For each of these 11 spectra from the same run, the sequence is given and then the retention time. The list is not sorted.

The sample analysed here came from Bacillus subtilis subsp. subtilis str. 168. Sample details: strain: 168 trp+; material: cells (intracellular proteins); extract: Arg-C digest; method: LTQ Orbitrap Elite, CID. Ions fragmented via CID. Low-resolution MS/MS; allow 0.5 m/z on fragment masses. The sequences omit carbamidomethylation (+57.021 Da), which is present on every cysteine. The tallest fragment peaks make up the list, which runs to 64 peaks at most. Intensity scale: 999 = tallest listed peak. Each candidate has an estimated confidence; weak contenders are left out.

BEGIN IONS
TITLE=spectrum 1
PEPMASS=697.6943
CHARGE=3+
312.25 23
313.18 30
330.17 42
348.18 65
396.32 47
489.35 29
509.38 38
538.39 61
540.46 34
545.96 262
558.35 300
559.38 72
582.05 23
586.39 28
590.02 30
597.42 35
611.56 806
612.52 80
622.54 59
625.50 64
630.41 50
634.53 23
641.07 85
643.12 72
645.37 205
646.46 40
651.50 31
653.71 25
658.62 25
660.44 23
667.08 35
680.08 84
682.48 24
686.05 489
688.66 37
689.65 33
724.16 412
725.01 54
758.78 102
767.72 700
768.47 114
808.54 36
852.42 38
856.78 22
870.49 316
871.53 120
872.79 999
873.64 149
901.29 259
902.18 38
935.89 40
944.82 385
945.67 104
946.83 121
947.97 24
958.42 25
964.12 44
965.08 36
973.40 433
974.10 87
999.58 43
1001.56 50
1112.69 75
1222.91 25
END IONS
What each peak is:
* 330.17 = y4-18
* 348.18 = y4
* 545.96 = b10^2+
* 558.35 = y6
* 559.38 = y6 13C
* 611.56 = b11^2+
* 645.37 = y7
* 646.46 = y7 13C
* 688.66 = b13^2+
* 724.16 = b14^2+
* 767.72 = b15^2+
* 870.49 = y10
* 871.53 = y10 13C
* 872.79 = b17^2+
* 901.29 = b18^2+
* 944.82 = b19^2+
* 973.40 = b20^2+
* 1001.56 = y11
Best match: KLEELGVHAIMPGASPIGSGQ, near certain, 99%
Retention time: 41.6 min

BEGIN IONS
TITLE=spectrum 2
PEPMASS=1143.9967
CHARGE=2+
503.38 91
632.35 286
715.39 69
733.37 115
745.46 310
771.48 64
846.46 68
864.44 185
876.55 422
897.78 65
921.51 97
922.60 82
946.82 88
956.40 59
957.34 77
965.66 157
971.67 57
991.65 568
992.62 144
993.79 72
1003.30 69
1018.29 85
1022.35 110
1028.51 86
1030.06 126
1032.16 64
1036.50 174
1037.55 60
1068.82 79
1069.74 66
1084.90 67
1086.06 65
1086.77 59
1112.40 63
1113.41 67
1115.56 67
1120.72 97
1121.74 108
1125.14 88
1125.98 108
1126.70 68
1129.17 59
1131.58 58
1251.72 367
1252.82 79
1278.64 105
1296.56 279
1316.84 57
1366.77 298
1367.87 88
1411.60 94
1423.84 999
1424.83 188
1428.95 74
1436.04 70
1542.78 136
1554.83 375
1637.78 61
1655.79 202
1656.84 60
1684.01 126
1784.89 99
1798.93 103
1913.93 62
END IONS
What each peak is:
* 503.38 = y4
* 632.35 = y5
* 715.39 = b6-18
* 733.37 = b6
* 745.46 = y6
* 846.46 = b7-18
* 864.44 = b7
* 876.55 = y7
* 921.51 = b8
* 965.66 = y16^2+
* 991.65 = y8
* 992.62 = y8 13C
* 1030.06 = y17^2+
* 1036.50 = b9
* 1037.55 = b9 13C
* 1086.77 = y18^2+
* 1120.72 = y9-18
* 1121.74 = y9-17
* 1131.58 = b10-18
* 1251.72 = y10
* 1252.82 = y10 13C
* 1278.64 = b11-18
* 1296.56 = b11
* 1366.77 = y11
* 1367.87 = y11 13C
* 1411.60 = b12
* 1423.84 = y12
* 1424.83 = y12 13C
* 1542.78 = b13
* 1554.83 = y13
* 1637.78 = b14-18
* 1655.79 = b14
* 1656.84 = b14 13C
* 1684.01 = y14
* 1784.89 = b15
* 1798.93 = y15
* 1913.93 = b16
Best match: DLEMDEMGDIFDMLEENLK, near certain, 99%
Retention time: 80.9 min

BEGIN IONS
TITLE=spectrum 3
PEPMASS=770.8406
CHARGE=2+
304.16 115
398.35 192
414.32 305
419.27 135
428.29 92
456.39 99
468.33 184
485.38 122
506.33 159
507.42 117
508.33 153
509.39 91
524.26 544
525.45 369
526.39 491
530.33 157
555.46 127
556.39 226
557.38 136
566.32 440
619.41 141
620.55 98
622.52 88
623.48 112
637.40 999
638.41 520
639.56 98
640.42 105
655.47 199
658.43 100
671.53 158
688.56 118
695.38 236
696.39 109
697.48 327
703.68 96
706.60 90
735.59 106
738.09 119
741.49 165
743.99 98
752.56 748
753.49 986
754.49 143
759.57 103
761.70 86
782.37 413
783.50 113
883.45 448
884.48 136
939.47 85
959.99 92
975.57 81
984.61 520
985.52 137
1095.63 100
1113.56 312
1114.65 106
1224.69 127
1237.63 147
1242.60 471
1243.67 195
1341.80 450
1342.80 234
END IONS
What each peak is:
* 304.16 = y2
* 419.27 = y3
* 428.29 = b4
* 557.38 = b5
* 566.32 = y4
* 640.42 = b6-18
* 658.43 = b6
* 671.53 = y11^2+
* 695.38 = y5
* 696.39 = y5 13C
* 697.48 = b12^2+
* 735.59 = y12^2+
* 741.49 = b7-18
* 759.57 = b7
* 782.37 = y6
* 783.50 = y6 13C
* 883.45 = y7
* 884.48 = y7 13C
* 975.57 = b9
* 984.61 = y8
* 985.52 = y8 13C
* 1113.56 = y9
* 1114.65 = y9 13C
* 1237.63 = b11
* 1242.60 = y10
* 1243.67 = y10 13C
* 1341.80 = y11
* 1342.80 = y11 13C
Best match: AQVEETTSEFDRE, near certain, 99%
Retention time: 24.1 min

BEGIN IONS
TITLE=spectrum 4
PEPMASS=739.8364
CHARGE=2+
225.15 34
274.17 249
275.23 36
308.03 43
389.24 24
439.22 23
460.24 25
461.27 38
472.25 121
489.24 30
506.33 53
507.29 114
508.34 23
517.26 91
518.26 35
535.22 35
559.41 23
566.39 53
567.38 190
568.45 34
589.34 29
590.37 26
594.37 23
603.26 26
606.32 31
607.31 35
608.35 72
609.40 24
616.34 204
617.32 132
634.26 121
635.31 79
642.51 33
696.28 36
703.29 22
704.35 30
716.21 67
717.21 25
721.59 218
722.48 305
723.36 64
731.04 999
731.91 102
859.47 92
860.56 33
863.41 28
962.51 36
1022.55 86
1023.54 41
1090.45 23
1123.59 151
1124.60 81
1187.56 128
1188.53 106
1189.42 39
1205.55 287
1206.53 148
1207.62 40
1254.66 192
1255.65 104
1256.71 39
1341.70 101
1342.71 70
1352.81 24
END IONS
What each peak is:
* 225.15 = b2
* 274.17 = y2
* 389.24 = y3
* 439.22 = b4-18
* 517.26 = y4
* 518.26 = y4 13C
* 616.34 = y5
* 731.04 = prec-18^2+
* 859.47 = y7
* 860.56 = y7 13C
* 863.41 = b7
* 962.51 = b8
* 1022.55 = y8
* 1023.54 = y8 13C
* 1090.45 = b9
* 1123.59 = y9
* 1124.60 = y9 13C
* 1187.56 = b10-18
* 1205.55 = b10
* 1206.53 = b10 13C
* 1254.66 = y10
* 1255.65 = y10 13C
* 1341.70 = y11
* 1342.71 = y11 13C
Best match: HSMTYNEVQDVR, near certain, 99%
Retention time: 19.0 min

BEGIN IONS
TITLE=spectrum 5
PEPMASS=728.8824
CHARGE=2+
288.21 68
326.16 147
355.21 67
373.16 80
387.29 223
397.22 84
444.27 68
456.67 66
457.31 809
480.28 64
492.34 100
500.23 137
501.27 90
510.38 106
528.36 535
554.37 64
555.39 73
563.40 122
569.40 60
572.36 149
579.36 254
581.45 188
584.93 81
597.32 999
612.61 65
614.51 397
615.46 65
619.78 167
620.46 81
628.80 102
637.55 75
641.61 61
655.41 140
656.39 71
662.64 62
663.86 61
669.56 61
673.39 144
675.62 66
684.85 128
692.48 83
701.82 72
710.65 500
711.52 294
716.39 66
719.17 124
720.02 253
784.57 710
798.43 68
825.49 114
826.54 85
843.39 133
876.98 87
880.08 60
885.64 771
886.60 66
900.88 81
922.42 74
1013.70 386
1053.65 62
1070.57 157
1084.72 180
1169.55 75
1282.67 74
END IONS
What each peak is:
* 288.21 = y2
* 355.21 = b4-18
* 373.16 = b4
* 387.29 = y3
* 444.27 = b5
* 554.37 = b6-18
* 555.39 = b6-17
* 572.36 = b6
* 614.51 = y5
* 615.46 = y5 13C
* 655.41 = b7-18
* 673.39 = b7
* 720.02 = prec-18^2+
* 784.57 = y7
* 825.49 = b9-18
* 843.39 = b9
* 885.64 = y8
* 886.60 = y8 13C
* 1013.70 = y9
* 1053.65 = b11-17
* 1070.57 = b11
* 1084.72 = y10
* 1169.55 = b12
* 1282.67 = b13
Best match: AEGDAQTGINIVLR, very likely, 90%
Retention time: 38.8 min

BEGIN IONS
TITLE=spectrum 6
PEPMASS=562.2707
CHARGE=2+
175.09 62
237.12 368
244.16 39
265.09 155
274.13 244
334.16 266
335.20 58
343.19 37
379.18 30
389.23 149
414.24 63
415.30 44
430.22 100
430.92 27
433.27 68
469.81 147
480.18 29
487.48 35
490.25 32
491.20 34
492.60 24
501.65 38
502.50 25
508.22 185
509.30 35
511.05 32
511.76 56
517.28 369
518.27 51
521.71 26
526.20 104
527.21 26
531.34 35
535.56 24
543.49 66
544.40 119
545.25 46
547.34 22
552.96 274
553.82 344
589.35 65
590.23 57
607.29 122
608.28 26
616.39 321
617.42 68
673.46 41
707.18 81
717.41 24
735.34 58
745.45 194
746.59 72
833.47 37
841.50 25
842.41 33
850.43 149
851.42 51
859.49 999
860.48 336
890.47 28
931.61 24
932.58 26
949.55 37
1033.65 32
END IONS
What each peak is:
* 175.09 = y1
* 237.12 = a2
* 265.09 = b2
* 274.13 = y2
* 379.18 = b3
* 389.23 = y3
* 430.22 = y7^2+
* 480.18 = a4
* 490.25 = b4-18
* 491.20 = b4-17
* 508.22 = b4
* 509.30 = b4 13C
* 511.76 = y8^2+
* 517.28 = y4
* 518.27 = y4 13C
* 589.35 = b5-18
* 607.29 = b5
* 608.28 = b5 13C
* 616.39 = y5
* 617.42 = y5 13C
* 717.41 = b6-18
* 735.34 = b6
* 745.45 = y6
* 746.59 = y6 13C
* 841.50 = y7-18
* 842.41 = y7-17
* 850.43 = b7
* 851.42 = b7 13C
* 859.49 = y7
* 860.48 = y7 13C
* 949.55 = b8
Best match: TYNEVQDVR, near certain, 99%
Retention time: 16.9 min

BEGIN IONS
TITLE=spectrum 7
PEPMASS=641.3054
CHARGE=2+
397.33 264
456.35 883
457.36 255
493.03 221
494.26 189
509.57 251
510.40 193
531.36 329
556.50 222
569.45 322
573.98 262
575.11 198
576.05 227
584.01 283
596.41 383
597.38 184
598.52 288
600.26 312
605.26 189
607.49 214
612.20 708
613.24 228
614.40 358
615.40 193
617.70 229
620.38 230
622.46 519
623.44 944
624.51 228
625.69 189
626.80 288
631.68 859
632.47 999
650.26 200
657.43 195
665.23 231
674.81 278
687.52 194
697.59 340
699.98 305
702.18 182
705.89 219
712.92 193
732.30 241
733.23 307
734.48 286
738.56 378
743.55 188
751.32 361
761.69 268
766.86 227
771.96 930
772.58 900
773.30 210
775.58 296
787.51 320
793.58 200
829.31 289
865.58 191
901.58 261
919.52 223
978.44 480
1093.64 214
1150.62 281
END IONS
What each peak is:
* 531.36 = y5
* 650.26 = b5
* 751.32 = b6
* 865.58 = b7
* 978.44 = b8
* 1093.64 = b9
* 1150.62 = y10 or b10
Best match: MLEFETNIDGL, near certain, 99%
Retention time: 56.2 min

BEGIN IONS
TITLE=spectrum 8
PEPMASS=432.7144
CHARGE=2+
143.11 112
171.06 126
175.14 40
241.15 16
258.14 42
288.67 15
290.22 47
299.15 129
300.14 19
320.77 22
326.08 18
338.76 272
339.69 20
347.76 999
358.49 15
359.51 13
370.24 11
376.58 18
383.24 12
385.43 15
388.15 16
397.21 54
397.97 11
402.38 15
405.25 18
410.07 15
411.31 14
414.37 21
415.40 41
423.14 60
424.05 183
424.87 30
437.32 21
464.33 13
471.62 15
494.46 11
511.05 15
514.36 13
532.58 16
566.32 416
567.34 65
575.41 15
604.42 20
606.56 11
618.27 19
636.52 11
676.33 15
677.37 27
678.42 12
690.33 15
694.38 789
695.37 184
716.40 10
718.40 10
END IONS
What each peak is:
* 143.11 = a2
* 171.06 = b2
* 175.14 = y1
* 290.22 = y2
* 299.15 = b3
* 338.76 = y5-18^2+
* 347.76 = y5^2+
* 397.21 = y6^2+
* 424.05 = prec-18^2+
* 437.32 = y3
* 566.32 = y4
* 567.34 = y4 13C
* 677.37 = y5-17
* 678.42 = y5-17 13C
* 694.38 = y5
* 695.37 = y5 13C
Best match: AVQEFDR, near certain, 99%
Retention time: 15.0 min

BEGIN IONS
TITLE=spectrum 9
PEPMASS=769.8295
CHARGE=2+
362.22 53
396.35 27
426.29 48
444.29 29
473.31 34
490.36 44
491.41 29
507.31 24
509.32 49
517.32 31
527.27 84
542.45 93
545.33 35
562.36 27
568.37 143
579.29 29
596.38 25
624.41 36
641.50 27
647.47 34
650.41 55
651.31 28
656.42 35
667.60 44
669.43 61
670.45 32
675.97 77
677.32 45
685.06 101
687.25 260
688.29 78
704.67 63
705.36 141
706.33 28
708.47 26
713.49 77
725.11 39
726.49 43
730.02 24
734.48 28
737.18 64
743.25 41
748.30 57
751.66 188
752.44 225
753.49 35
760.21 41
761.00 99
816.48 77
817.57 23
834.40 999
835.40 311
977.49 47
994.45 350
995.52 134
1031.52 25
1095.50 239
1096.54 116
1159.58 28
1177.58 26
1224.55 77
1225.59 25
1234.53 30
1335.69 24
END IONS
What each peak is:
* 362.22 = y4
* 426.29 = b5-18
* 444.29 = b5
* 473.31 = y5-17
* 490.36 = y5
* 517.32 = a6
* 527.27 = b6-18
* 545.33 = b6
* 650.41 = y6
* 651.31 = y6 13C
* 656.42 = y12^2+
* 677.32 = a7
* 685.06 = y13^2+
* 687.25 = b7-18
* 688.29 = b7-18 13C
* 705.36 = b7
* 706.33 = b7 13C
* 761.00 = prec-18^2+
* 816.48 = y8-18
* 817.57 = y8-18 13C
* 834.40 = y8
* 835.40 = y8 13C
* 977.49 = y9-17
* 994.45 = y9
* 995.52 = y9 13C
* 1031.52 = b10-18
* 1095.50 = y10
* 1096.54 = y10 13C
* 1159.58 = b11-18
* 1177.58 = b11
* 1224.55 = y11
* 1225.59 = y11 13C
* 1234.53 = b12
* 1335.69 = b13
Best match: LGGSETCPSCQGTGK, near certain, 99%
Retention time: 12.6 min

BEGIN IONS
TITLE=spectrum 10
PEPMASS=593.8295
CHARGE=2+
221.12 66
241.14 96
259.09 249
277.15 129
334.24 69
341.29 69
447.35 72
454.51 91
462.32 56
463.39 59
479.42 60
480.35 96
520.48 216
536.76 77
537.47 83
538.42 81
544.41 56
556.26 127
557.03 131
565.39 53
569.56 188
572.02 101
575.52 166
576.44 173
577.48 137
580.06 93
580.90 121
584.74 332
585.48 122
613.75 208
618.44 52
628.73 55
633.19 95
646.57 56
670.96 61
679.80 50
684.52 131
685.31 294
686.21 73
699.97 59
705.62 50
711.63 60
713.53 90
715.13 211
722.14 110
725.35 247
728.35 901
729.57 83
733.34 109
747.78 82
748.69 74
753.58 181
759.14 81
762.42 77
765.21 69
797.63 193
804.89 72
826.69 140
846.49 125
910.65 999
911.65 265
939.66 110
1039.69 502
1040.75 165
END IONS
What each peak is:
* 277.15 = y2
* 341.29 = b3
* 454.51 = b4
* 569.56 = b5
* 584.74 = prec-18^2+
* 618.44 = y5
* 684.52 = b6
* 733.34 = y6
* 797.63 = b7
* 846.49 = y7
* 910.65 = b8
* 911.65 = b8 13C
* 1039.69 = b9
* 1040.75 = b9 13C
Best match: KIVLDDLIEE, near certain, 99%
Retention time: 46.1 min

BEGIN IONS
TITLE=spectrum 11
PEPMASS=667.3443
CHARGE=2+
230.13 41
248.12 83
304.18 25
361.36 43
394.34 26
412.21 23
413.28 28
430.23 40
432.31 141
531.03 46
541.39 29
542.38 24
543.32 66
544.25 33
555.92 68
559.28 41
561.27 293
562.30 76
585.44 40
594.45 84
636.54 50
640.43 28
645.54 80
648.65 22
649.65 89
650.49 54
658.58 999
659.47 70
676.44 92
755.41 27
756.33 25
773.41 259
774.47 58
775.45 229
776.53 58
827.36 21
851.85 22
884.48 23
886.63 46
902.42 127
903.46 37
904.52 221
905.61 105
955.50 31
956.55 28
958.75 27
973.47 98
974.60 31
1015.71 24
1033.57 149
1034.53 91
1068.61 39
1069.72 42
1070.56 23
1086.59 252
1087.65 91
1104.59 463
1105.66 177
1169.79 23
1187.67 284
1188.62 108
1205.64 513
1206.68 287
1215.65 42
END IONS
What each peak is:
* 248.12 = y2
* 361.36 = y3
* 412.21 = b4-18
* 413.28 = b4-17
* 430.23 = b4
* 432.31 = y4
* 541.39 = b5-18
* 543.32 = y5-18
* 559.28 = b5
* 561.27 = y5
* 562.30 = y5 13C
* 594.45 = b11^2+ or y11-18^2+
* 640.43 = b6-18
* 658.58 = prec-18^2+
* 676.44 = y6
* 755.41 = b7-18
* 773.41 = b7
* 774.47 = b7 13C
* 775.45 = y7
* 776.53 = y7 13C
* 884.48 = b8-18
* 902.42 = b8
* 903.46 = b8 13C
* 904.52 = y8
* 905.61 = y8 13C
* 955.50 = b9-18
* 973.47 = b9
* 974.60 = b9 13C
* 1033.57 = y9
* 1034.53 = y9 13C
* 1068.61 = b10-18
* 1086.59 = b10
* 1087.65 = b10 13C
* 1104.59 = y10
* 1105.66 = y10 13C
* 1187.67 = b11
* 1205.64 = y11
* 1206.68 = y11 13C
Best match: KTAEEVDEALTK, near certain, 99%
Retention time: 18.6 min